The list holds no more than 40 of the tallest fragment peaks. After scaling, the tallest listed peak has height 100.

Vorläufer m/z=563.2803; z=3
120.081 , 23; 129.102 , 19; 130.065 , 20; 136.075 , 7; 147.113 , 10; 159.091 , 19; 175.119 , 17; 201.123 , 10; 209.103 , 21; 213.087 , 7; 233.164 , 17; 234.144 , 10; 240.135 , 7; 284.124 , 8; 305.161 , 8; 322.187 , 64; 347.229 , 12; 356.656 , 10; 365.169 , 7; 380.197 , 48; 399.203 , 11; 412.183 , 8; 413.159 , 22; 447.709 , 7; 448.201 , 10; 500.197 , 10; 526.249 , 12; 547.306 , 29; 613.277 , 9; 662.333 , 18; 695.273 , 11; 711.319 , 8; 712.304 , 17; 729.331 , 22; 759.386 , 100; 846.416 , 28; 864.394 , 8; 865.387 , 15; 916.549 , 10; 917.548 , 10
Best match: QKGDWNLSPDAEISK (confidence 99%)
Mods: none
Mass error: -1.3 ppm
Intensity explained: 62%
Source protein: D-aspartate oxidase (DDO, P31228)
Residues: 238-252
Measured neutral mass: 1686.819 Da
Order not shown by the fragments: Q1-N6, A11-E12
Interpreted peaks: 120.081 (b2-H2O++) | 129.102 (y1-H2O+) | 147.113 (y1+) | 159.091 (immonium W) | 201.123 (internal-LS) | 213.087 (internal-PD) | 234.144 (y2+) | 240.135 (b2-NH3+) | 284.124 (internal-PDA) | 347.229 (y3+) | 356.656 (b6-NH3++) | 365.169 (b6++) | 380.197 (y7++) | 412.183 (b4-NH3+) | 526.249 (internal-PDAEI) | 547.306 (y5+) | 613.277 (internal-PDAEIS) | 662.333 (y6+) | 711.319 (b6-H2O+) | 712.304 (b6-NH3+) | 729.331 (b6+) | 759.386 (y7+) | 846.416 (y8+)

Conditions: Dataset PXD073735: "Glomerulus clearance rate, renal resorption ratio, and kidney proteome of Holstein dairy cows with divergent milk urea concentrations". Organism of origin: Bos taurus. Protease: trypsin. The spectra were recorded on Q Exactive HF.